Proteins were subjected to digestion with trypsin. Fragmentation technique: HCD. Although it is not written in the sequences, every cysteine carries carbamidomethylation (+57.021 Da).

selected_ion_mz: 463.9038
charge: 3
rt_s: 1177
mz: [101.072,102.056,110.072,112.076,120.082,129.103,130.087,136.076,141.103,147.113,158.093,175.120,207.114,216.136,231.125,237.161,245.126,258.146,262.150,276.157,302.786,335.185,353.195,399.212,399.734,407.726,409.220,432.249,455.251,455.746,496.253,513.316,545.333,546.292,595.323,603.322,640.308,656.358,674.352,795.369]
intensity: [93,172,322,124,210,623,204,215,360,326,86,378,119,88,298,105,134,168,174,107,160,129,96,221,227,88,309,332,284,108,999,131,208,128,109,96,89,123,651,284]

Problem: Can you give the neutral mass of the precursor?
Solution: Using (m/z − 1.00728) × 3, the mass is 1388.690 Da.

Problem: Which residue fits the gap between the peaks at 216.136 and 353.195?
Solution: Gap 137.059: histidine (H), residue mass 137.059.

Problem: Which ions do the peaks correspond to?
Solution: 110.07 imm. H | 120.08 imm. F | 158.09 y1-NH3+ | 175.12 y1+ | 216.14 b2+ | 245.13 y2-NH3+ | 262.15 y2+ | 335.19 b3-H2O+ | 353.20 b3+ | 409.22 y3+ | 496.25 y4+ | 595.32 y5+ | 795.37 b8+

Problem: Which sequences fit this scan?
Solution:
* SKHPSGSNVSFSR, very high

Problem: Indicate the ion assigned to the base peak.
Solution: The ion y4+ accounts for m/z 496.253: the last 4 residues (SFSR), charge 1+.

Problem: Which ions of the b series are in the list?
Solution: b2, b3 and b8.

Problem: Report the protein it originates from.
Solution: Transmembrane protein 94 (Tmem94, Q7TSH8, Mus musculus), residues 513 to 525 (not unique: other genes encoding it, 2).

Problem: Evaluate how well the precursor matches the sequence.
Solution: The computed m/z is 463.9005; the error is therefore +7.1 ppm.